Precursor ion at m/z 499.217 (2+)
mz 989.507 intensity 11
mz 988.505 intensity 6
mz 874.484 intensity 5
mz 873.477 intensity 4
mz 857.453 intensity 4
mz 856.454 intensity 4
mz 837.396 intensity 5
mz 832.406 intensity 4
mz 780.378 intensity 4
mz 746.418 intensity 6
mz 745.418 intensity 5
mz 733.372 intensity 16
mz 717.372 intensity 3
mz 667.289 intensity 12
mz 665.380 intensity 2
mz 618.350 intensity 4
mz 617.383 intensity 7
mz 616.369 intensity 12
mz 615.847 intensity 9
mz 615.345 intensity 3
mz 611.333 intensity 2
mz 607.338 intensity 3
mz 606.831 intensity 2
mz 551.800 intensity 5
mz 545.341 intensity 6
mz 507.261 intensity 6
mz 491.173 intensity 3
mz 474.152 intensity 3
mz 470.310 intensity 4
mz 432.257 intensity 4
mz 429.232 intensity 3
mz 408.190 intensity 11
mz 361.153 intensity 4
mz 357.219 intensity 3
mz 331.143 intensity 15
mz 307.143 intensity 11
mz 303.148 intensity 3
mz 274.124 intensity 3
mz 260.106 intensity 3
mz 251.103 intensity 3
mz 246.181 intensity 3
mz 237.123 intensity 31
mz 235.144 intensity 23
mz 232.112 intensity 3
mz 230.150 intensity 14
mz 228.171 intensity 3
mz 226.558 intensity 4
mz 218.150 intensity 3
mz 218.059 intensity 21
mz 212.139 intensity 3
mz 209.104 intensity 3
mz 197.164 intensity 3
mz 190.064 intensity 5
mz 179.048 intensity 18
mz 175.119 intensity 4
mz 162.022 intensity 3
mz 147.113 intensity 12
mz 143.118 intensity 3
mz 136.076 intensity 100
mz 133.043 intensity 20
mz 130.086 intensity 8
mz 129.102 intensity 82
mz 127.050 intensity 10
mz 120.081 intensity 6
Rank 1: C(cam)GLC(cam)VTKC(cam) (99%)
Modified residues: carbamidomethylation on C1, carbamidomethylation on C4 and carbamidomethylation on C8
Elemental formula: C38H68N12O13S3
Calculated mass: 996.4191 Da
Backbone bonds with an ion: 7 of 7
From protein: NADH:ubiquinone oxidoreductase, NADH-binding (51 kD) subunit (Ferpe_0861, H9UBT2)
Location: 618-625
Species: Fervidobacterium pennivorans
Measured neutral mass: 996.419 Da
Assignments: 179.048 (y1) | 307.143 (y2) | 408.190 (y3) | 507.261 (y4) | 667.289 (y5) | 780.378 (y6) | 837.396 (y7) | 218.059 (b2) | 331.143 (b3) | 491.173 (b4) | 133.043 (a1) | 190.064 (a2) | 303.148 (a3) | 361.153 (internal C(cam)VT)

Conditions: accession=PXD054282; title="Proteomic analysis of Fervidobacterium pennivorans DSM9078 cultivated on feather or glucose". The sample derives from Fervidobacterium pennivorans DSM 9078. The sample: strain: DSM 9078; genome: CP003260. Cleavage enzyme: trypsin. Note that the instrument was Orbitrap Exploris 480.